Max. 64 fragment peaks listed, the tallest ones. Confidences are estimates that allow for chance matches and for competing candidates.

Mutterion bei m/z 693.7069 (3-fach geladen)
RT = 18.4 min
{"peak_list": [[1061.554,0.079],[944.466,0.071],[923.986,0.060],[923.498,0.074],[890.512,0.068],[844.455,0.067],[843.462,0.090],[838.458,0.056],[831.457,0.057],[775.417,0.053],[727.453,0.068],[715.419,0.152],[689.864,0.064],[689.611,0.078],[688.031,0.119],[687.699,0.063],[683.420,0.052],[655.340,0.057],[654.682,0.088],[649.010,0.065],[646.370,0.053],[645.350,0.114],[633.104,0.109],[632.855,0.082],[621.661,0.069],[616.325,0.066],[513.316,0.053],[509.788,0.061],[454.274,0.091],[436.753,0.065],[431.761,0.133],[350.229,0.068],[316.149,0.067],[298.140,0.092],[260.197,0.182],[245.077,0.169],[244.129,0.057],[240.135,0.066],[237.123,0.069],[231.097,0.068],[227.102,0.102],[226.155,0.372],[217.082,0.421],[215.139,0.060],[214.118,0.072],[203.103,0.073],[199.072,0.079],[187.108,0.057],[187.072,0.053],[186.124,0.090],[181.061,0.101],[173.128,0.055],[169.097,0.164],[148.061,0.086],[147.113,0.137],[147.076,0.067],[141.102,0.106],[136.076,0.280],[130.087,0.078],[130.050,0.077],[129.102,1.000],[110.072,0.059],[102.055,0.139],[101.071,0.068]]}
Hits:
* RVKELTYQTEEDKKNVV, probability 90%
Calculated mass: 2078.1008 Da
Explained intensity: 17%
Cleavages seen: 5 of 16
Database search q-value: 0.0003
Measured neutral mass: 2078.099 Da
Matched peaks:
* 101.071 = Imm-Q
* 102.055 = Imm-E
* 136.076 = Imm-Y
* 436.753 = b7-H2O 2+
* 509.788 = b8 2+
* 513.316 = b4
* 616.325 = b10-NH3 2+
* 687.699 = parent-H2O 3+
* 688.031 = parent-NH3 3+
* 727.453 = b6
* 831.457 = y7
* 890.512 = b7
* 1061.554 = y9

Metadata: The sample was prepared from Siniperca chuatsi. Sample details: material: fermented fish (Chouguiyu); treatment: spontaneous fermentation; time: 8 days fermentation; extract: peptide extract (0.01 M HCl, ethanol deproteinised). No enzymatic digestion preceded the measurement of these peptides. For these measurements the instrument was Q Exactive HF and fragmentation was done by HCD.